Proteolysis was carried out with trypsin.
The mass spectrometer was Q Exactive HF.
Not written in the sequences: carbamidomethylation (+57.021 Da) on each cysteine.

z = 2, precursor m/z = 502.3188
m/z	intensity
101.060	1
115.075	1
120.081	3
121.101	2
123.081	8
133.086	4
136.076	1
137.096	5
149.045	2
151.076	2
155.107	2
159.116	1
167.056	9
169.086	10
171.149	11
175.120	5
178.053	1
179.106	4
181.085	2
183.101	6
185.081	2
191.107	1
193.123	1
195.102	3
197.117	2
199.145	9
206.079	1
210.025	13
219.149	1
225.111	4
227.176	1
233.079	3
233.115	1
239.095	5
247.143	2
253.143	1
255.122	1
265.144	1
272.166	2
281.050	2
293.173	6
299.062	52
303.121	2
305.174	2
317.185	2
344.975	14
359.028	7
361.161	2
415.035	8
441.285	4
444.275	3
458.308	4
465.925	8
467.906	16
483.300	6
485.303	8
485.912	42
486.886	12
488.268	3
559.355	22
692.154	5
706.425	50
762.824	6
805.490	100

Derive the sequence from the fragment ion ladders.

The neutral mass is 1002.623 Da for the 2+ precursor at m/z 502.3188.

With water plus a proton (19.018) as the starting point, the y ladder from the C-terminus reads:
y1 175.120: +156.102 = R
y 458.308: +283.188 = a gap of unknown composition
y 559.355: +101.047 = T
y 706.425: +147.070 = F
y 805.490: +99.065 = V
Gap from the last y ion to MH+: 198.14 = maybe V + V

Sequence with mass gaps: [198.14 Da]VFT[283.188 Da]R.

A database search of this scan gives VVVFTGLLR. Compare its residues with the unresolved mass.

The gap of 198.14 is VV, calculated 198.137.
The gap of 283.188 is GLL, calculated 283.190.
Total: 1002.623 Da calculated, 1002.623 Da from the precursor.

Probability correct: 99%
Matched peaks: 175.120 -> y1, 458.308 -> y4, 559.355 -> y5, 706.425 -> y6, 805.490 -> y7, 199.145 -> b2, 441.285 -> y4-NH3, 444.275 -> y8-NH3++, 171.149 -> a2, 120.081 -> immonium F